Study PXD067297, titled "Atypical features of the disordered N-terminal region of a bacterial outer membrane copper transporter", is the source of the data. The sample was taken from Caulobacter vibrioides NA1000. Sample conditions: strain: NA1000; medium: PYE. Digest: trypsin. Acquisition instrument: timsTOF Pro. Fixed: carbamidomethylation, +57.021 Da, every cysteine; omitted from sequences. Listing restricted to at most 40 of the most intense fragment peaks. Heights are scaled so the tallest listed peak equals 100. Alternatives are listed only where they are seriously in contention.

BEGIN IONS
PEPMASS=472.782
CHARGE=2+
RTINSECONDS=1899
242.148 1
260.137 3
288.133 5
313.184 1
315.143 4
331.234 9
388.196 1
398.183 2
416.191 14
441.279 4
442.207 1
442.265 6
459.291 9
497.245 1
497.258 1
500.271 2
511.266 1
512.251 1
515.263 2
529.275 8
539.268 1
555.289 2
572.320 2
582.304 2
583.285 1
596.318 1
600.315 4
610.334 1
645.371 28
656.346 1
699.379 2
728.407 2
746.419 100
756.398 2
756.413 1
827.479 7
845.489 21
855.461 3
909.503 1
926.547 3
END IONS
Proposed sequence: VVTWQLAK
Match confidence: secure, 99%
Mods: none
Theoretical neutral mass: 943.5491 Da
Explained intensity: 86%
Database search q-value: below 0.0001
Order not fixed by the main ion series: L6-K8
Labelled peaks: int QL at 242.148; int TW-CO at 260.137; int TW at 288.133; int WQ at 315.143; y_3 at 331.234; int TWQ-H2O at 398.183; int TWQ at 416.191; y_4-H2O at 441.279; y_4-NH3 at 442.265; y_4 at 459.291; int VTWQ at 515.263; int TWQL at 529.275; b_5-H2O at 596.318; y_5 at 645.371; y_6-H2O at 728.407; y_6 at 746.419; y_7-H2O at 827.479; y_7 at 845.489